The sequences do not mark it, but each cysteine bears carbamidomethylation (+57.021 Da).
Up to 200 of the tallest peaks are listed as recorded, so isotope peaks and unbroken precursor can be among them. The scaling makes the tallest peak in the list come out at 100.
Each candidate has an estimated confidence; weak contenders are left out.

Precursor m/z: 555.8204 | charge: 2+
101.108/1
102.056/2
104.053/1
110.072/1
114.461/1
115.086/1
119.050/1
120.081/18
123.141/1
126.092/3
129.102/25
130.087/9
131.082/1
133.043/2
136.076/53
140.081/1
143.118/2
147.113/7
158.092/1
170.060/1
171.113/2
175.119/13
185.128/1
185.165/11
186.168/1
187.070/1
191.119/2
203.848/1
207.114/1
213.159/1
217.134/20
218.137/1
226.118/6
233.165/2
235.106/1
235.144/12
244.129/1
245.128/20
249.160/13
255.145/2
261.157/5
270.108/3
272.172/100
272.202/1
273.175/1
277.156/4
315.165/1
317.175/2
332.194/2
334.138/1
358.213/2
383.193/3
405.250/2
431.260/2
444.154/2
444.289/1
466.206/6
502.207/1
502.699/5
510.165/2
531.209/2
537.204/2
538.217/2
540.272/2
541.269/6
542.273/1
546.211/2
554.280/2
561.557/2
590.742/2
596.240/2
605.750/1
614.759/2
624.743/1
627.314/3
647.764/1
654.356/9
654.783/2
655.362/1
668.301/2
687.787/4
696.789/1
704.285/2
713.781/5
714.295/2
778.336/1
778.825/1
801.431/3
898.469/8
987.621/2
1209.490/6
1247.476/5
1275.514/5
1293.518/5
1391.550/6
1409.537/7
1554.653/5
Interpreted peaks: 120.081 -> immonium F; 158.092 -> y1-NH3; 175.119 -> y1; 185.165 -> a2; 186.168 -> a2 isotope; 213.159 -> b2; 255.145 -> y2-NH3; 270.108 -> internal GPD; 272.172 -> y2; 273.175 -> y2 isotope; 358.213 -> internal LPF; 383.193 -> internal IGPD; 541.269 -> y5; 542.273 -> y5 isotope; 627.314 -> internal PFIGPD; 654.356 -> y6; 655.362 -> y6 isotope; 801.431 -> y7; 898.469 -> y8
Suggested sequence: VLPFIGPDPR (99%)
Mods: none
Chemical formula: C53H83N13O13
Source protein: Branched-chain amino acid ABC transporter permease (livH, A0A0B7GZ40)

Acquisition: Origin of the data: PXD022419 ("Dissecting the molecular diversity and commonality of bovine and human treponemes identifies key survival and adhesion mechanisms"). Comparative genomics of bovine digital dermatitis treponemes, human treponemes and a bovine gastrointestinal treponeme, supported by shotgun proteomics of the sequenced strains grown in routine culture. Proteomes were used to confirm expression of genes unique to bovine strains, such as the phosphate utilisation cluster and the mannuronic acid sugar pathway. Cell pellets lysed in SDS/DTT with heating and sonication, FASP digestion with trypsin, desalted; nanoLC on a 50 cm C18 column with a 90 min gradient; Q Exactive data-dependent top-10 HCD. Protease: trypsin. The mass spectrometer used for acquisition was Q Exactive.